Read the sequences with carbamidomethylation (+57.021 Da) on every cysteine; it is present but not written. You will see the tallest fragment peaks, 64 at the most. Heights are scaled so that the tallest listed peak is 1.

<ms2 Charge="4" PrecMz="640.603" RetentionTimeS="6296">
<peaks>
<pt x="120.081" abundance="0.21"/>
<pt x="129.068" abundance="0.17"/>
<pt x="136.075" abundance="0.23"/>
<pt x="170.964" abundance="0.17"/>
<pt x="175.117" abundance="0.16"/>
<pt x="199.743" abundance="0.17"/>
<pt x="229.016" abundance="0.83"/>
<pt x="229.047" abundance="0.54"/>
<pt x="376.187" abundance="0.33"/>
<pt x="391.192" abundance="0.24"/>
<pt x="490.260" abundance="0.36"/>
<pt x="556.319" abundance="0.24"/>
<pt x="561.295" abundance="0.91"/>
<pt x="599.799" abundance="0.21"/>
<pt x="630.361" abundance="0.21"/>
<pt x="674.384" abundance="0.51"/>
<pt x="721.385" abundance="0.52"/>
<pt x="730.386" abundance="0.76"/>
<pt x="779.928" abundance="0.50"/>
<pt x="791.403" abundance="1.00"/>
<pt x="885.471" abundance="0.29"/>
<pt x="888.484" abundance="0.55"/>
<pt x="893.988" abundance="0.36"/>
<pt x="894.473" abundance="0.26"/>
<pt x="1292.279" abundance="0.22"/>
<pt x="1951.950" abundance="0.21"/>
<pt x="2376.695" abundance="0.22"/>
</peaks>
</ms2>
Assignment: ILHPSEAHILFSNVLDVLAVSER (prob. 99%)
Elemental formula: C116H187N31O34; Share of listed intensity explained: 54%; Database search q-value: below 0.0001; Protein: Ephexin-1 (NGEF, Q8N5V2); Protein positions: 308-330; Measured neutral mass: 2558.383 Da; Order not fixed by the main ion series: I1-H8, F11-N13, S21-E22
Marked peaks:
y1 +R 175.117
y3 +SE 391.192
y4 +V 490.260
y5 +A 561.295
y6 +L 674.384
y8 +DV 888.484
b8 885.471
b10++ +IL 556.319
b13++ +FSN 730.386
b14++ +V 779.928
b16++ +LD 893.988
b13-H2O++ 721.385
F immonium 120.081

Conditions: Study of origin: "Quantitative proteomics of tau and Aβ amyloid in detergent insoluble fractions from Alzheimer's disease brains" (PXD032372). Organism of origin: Homo sapiens. The sample: material: frontal cortex; clinical group: Alzheimer's disease. enzyme=trypsin. How were the spectra acquired? On Orbitrap Eclipse, using HCD.